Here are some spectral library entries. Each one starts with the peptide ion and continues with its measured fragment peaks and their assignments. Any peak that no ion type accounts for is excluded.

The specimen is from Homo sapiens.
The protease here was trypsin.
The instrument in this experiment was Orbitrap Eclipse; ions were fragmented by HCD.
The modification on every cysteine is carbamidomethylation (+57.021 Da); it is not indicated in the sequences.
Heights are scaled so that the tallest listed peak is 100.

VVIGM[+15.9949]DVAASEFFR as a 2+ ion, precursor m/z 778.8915
(120.080 10)[imm(F)] (171.149 60)[a2] (175.118 29)[y1] (199.143 73)[b2] (433.176 16)[int(IGM[+15.9949]D)]
(469.257 17)[y3] (598.290 11)[y4] (679.826 18)[y12^2] (680.327 21)[y12^2 isotope] (685.329 25)[y5]
(756.373 46)[y6] (827.403 100)[y7] (926.469 42)[y8] (1041.499 51)[y9] (1181.557 65)[y11-CH4SO]
(1188.520 10)[y10] (1189.518 10)[y10 isotope] (1245.543 62)[y11] (1294.635 23)[y12-CH4SO] (1358.638 21)[y12]
How sure: confident

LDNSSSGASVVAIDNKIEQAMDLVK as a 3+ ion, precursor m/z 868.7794
(129.103 13)[y1-H2O] (130.086 16)[y1-NH3] (147.112 18)[y1] (201.123 44)[a2] (202.081 22)[int(NS)]
(229.119 57)[b2] (230.077 18)[int(DN)] (246.181 18)[y2] (286.177 18)[int(SVV)] (315.165 16)[a3]
(317.108 13)[int(DNS)] (343.164 23)[b3] (359.266 18)[y3] (430.191 16)[b4] (676.380 17)[y6]
(702.368 14)[y12^2] (787.393 33)[y7-NH3] (794.428 24)[y14^2] (933.482 52)[y8] (937.008 61)[y17^2]
(972.533 27)[y18^2] (1001.032 71)[y19^2] (1044.559 88)[y20^2] (1088.071 100)[y21^2] (1131.587 44)[y22^2]
(1246.116 34)[y24^2] (1587.823 37)[y14] (1686.924 21)[y15]
How sure: confident